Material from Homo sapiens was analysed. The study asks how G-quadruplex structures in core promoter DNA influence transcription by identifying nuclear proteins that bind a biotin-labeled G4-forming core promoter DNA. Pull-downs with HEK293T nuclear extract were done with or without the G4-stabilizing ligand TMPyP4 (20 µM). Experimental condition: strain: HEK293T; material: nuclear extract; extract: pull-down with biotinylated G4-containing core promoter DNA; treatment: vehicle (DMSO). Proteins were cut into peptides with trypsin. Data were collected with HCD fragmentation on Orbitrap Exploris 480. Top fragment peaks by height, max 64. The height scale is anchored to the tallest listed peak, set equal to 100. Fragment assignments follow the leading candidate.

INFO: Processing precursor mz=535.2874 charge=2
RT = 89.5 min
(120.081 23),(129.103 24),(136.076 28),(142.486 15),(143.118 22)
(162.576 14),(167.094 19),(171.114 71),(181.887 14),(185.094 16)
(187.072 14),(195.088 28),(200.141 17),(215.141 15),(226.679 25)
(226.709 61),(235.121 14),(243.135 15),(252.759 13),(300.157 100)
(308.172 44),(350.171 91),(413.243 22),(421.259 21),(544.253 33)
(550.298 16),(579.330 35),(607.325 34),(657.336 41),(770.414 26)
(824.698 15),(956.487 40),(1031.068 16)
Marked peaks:
- b3, 300.157
- y3, 350.171
- b2, 171.114
- internal LGH, 308.172
- y6, 657.336
- y9, 956.487
- y5, 544.253
- internal GH, 195.088
- y7, 770.414
- imm. F, 120.081
- b4, 413.243
- a2, 143.118
- internal LLGH, 421.259
- internal GH-CO, 167.094
- internal PS, 185.094
- internal EL, 243.135
- internal EL-CO, 215.141
- internal GE, 187.072
- internal HP, 235.121
Proposed peptides:
- LGELLGHPSF (secure)
PTMs: none
Molecular formula: C50H76N12O14
Calculated mass: 1068.5604 Da
Precursor mass error: -0.1 ppm
Observed mass: 1068.560 Da
Order not fixed by the main ion series: G6-H7, P8-F10